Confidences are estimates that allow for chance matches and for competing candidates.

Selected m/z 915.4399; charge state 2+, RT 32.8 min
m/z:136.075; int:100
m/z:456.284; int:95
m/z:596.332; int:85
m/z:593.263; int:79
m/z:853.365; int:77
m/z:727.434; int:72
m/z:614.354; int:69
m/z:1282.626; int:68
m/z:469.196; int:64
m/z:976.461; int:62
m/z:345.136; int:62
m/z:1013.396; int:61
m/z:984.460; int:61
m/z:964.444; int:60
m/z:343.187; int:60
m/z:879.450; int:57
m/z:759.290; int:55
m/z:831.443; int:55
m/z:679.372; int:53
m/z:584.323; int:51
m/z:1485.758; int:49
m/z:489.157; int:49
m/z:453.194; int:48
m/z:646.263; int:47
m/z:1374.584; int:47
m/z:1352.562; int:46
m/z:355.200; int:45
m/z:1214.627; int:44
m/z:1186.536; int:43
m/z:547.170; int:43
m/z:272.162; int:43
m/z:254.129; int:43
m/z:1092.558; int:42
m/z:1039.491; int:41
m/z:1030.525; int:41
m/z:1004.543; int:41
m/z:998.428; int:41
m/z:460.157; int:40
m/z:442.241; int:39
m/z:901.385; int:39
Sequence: ASLAITGLQAEDEADYY (high, 90%)
Bonds covered: 7 of 16 | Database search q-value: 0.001 | Protein's organism: Homo sapiens | Neutral mass: 1828.865 Da | Order not shown by the fragments: A1-L3, T6-G7, Q9-A14
Fragment matches: immonium Y (136.075); b5 (456.284); b7-H2O (596.332); b8 (727.434); b7 (614.354); b13-NH3 (1282.626); y2 (345.136); b4 (343.187); b15 (1485.758); y12 (1374.584); b3 (272.162); y3 (460.157)

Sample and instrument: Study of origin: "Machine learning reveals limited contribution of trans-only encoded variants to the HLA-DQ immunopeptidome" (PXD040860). Sample source (organism): Homo sapiens. Digestion: none; peptides measured without protease treatment. Instrument of acquisition: TripleTOF 5600.